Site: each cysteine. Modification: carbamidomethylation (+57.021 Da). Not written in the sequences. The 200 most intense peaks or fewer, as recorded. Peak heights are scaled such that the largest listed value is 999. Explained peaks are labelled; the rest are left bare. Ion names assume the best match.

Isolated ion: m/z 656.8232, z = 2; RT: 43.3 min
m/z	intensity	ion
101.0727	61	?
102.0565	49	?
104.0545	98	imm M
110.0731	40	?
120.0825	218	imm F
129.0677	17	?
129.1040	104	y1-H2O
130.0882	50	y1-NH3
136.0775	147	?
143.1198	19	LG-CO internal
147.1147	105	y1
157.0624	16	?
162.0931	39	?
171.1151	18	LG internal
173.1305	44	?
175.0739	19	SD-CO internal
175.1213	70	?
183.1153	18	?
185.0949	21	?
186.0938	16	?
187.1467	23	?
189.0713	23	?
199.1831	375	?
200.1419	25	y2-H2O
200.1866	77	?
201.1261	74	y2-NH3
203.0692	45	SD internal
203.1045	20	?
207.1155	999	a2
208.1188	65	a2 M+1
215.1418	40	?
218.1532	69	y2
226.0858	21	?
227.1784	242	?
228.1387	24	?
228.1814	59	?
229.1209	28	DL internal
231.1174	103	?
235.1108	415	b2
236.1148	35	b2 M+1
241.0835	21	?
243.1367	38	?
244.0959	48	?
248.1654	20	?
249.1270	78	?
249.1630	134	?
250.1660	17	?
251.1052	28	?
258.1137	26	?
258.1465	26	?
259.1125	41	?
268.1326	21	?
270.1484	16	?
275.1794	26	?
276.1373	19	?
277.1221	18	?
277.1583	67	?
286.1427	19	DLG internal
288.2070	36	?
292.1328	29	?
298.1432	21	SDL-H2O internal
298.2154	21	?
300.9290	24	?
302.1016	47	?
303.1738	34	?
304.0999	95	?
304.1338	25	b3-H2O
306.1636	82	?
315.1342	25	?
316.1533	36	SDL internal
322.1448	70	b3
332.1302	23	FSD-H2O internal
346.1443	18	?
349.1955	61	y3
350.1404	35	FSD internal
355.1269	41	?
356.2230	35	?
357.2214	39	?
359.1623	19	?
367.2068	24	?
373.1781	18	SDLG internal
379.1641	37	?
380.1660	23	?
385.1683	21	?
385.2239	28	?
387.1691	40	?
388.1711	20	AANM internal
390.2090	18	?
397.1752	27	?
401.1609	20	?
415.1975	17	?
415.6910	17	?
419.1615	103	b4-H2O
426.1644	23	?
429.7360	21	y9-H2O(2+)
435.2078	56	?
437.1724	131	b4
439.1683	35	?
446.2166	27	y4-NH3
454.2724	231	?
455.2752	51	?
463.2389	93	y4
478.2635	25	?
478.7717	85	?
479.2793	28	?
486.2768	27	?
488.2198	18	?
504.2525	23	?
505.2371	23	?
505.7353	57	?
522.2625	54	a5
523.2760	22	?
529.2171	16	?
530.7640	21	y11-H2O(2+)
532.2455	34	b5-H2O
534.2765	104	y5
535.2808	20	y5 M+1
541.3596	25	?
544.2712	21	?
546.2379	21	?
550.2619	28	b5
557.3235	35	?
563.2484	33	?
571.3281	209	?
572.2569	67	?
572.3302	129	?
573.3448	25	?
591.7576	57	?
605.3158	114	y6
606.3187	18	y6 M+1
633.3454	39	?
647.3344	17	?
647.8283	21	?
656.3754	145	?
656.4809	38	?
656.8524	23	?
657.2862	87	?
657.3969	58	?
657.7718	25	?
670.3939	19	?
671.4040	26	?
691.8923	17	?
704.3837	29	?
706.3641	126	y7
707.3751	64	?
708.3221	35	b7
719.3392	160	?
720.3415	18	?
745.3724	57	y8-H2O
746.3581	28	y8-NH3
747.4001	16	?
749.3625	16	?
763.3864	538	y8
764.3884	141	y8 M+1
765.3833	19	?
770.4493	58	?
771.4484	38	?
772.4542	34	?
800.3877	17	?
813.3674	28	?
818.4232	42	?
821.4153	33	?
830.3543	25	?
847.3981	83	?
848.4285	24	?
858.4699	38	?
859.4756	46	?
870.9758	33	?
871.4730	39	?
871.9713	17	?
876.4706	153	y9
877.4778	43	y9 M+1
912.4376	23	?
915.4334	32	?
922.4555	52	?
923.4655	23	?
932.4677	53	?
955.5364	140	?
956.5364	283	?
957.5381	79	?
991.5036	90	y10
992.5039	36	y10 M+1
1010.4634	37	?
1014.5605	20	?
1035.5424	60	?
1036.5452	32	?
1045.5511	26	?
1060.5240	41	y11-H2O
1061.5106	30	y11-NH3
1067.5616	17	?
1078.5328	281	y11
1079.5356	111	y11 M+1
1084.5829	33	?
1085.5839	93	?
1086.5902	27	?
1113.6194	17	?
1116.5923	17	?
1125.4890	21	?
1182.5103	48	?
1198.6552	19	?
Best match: SFSDLGTAANMAK (prob. 99%)
Modified residues: none | Calculated mass: 1311.6129 Da | Bond coverage: 11 of 12 | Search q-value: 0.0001 | Source protein: ROK family protein (RAK27_10315, A0AAW9K737) | Taxon: Carnobacterium maltaromaticum | Precursor neutral mass: 1311.632 Da

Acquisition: Experimental condition: material: bacterial cells; medium: meat simulation medium; time: exponential growth phase. Proteins were subjected to digestion with trypsin. Instrument: Q Exactive HF-X (fragmentation by HCD).